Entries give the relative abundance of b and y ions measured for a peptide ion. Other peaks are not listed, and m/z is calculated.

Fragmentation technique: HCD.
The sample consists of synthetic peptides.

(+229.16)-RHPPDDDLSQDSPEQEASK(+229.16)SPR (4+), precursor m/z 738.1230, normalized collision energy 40
175.119 24 y1
272.172 11 y2
310.695 5 b3^2+
359.204 6 y3
386.271 34 b1
416.735 58 b5^2+
437.769 17 y6^2+
474.248 48 b6^2+
523.330 14 b2
531.762 100 b7^2+
566.320 24 y8^2+
588.304 12 b8^2+
630.841 6 y9^2+
679.367 30 y10^2+
695.849 6 b10^2+
722.883 52 y11^2+
753.363 33 b11^2+
780.397 18 y12^2+
796.879 8 b12^2+
803.494 5 y5
832.463 10 b5
874.531 11 y6
887.942 11 y14^2+
909.926 5 b14^2+
944.484 8 y15^2+
1001.998 6 y16^2+
1003.573 7 y7
1059.511 7 y17^2+
1062.517 10 b7
1117.025 8 y18^2+
1357.727 7 y10

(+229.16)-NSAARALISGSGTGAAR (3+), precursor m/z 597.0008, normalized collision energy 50
175.119 100 y1
246.156 7 y2
317.193 3 y3
344.213 23 b1
365.214 20 b5^2+
374.215 9 y4
400.732 5 b6^2+
431.245 37 b2
457.274 13 b7^2+
502.282 54 b3
513.817 7 b8^2+
532.284 9 y6
557.333 5 b9^2+
573.319 29 b4
585.843 8 b10^2+
619.316 7 y7
629.359 4 b11^2+
644.360 3 y14^2+
657.870 8 b12^2+
676.337 15 y8
708.394 3 b13^2+
723.395 2 y16^2+
729.421 4 b5
736.905 2 b14^2+
763.369 38 y9
876.453 16 y10
989.537 8 y11
1060.575 10 y12
1287.713 3 y14

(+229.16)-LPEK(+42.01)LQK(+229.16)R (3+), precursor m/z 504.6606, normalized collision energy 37
175.119 16 y1
266.692 1 y2^2+
330.721 1 y3^2+
343.254 42 b1
370.231 6 b4^2+
387.263 2 y4^2+
440.307 1 b2
472.316 29 y5^2+
536.837 2 y6^2+
569.350 15 b3
585.364 100 y7^2+
669.431 12 b7^2+
739.455 12 b4
852.539 3 b5
980.598 1 b6
1169.720 2 y7

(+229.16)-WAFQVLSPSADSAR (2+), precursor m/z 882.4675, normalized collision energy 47
175.119 86 y1
246.156 12 y2
333.188 100 y3
416.250 80 b1
448.215 6 y4
487.287 68 b2
519.252 4 y5
634.355 36 b3
703.337 10 y7
762.414 38 b4
790.369 5 y8
861.482 11 b5
903.453 5 y9
974.566 2 b6
1002.521 2 y10
1348.686 1 y13

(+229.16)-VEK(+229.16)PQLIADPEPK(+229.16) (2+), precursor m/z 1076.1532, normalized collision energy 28
329.239 4 b1
376.276 5 y1
458.281 6 b2
473.328 66 y2
577.371 2 b6^2+
602.371 2 y3
633.913 2 b7^2+
699.424 100 y4
726.945 14 b9^2+
814.451 3 y5
815.539 26 b3
839.993 4 b11^2+
847.516 5 y11^2+
885.488 4 y6
912.038 3 y12^2+
912.592 1 b4
998.572 3 y7
1040.651 6 b5
1111.656 1 y8
1153.734 9 b6
1266.819 10 b7
1336.767 10 y10
1337.856 8 b8
1452.883 80 b9
1678.978 10 b11

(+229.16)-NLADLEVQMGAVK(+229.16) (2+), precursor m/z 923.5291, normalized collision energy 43
344.213 92 b1
376.276 61 y1
457.297 41 b2
475.344 24 y2
528.334 24 b3
546.381 11 y3
603.403 23 y4
643.361 100 b4
734.443 14 y5
756.445 23 b5
862.502 8 y6
885.488 41 b6
961.570 5 y7
984.556 12 b7
1090.613 2 y8
1112.615 6 b8
1203.697 2 y9
1243.655 1 b9
1300.677 2 b10
1371.714 1 b11

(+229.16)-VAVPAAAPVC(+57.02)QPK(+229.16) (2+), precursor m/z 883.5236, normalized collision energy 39
329.239 35 b1
376.276 10 y1
400.276 100 b2
473.328 61 y2
499.344 57 b3
596.397 1 b4
601.387 4 y3
667.434 6 b5
738.471 8 b6
761.418 9 y4
809.508 9 b7
957.539 16 y6
1028.576 4 y7
1099.613 2 y8
1267.703 8 y10

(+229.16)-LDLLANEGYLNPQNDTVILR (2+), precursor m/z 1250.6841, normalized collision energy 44
175.119 18 y1
288.203 4 y2
343.254 14 b1
401.287 3 y3
458.281 100 b2
500.355 3 y4
571.365 32 b3
601.403 23 y5
684.449 21 b4
716.430 2 y6
755.486 11 b5
830.473 2 y7
869.529 7 b6
998.572 4 b7
1055.584 15 y9
1169.627 2 y10
1218.657 3 b9
1282.711 2 y11
1331.741 1 b10
1445.784 2 b11
1502.796 3 y13
1816.919 1 y16

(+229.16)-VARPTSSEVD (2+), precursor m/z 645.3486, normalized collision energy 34
134.045 3 y1
233.113 12 y2
329.239 9 b1
377.742 2 b5^2+
400.276 2 b2
421.258 3 b6^2+
464.774 5 b7^2+
529.296 100 b8^2+
556.377 6 b3
578.830 54 b9^2+
734.320 4 y7
928.541 2 b7
961.458 7 y9
1057.584 9 b8

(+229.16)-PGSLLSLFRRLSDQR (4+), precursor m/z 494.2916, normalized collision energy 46
175.119 20 y1
303.178 100 y2
384.244 17 b2
418.204 1 y3
452.949 1 b10^3+
471.276 60 b3
505.237 3 y4
539.299 1 y8^2+
557.996 6 b13^3+
584.361 23 b4
618.321 6 y5
639.357 2 y10^2+
697.445 3 b5
784.477 2 b6
824.468 1 y14^2+

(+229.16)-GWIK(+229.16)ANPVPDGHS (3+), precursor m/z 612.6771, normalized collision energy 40
243.109 10 y2
287.192 4 b1
300.130 8 y3
415.157 2 y4
472.310 17 b4^2+
473.271 8 b2
507.829 16 b5^2+
512.210 13 y5
564.850 100 b6^2+
586.355 5 b3
613.377 26 b7^2+
662.911 21 b8^2+
768.951 4 b10^2+
797.461 2 b11^2+
943.613 1 b4
1128.693 2 b6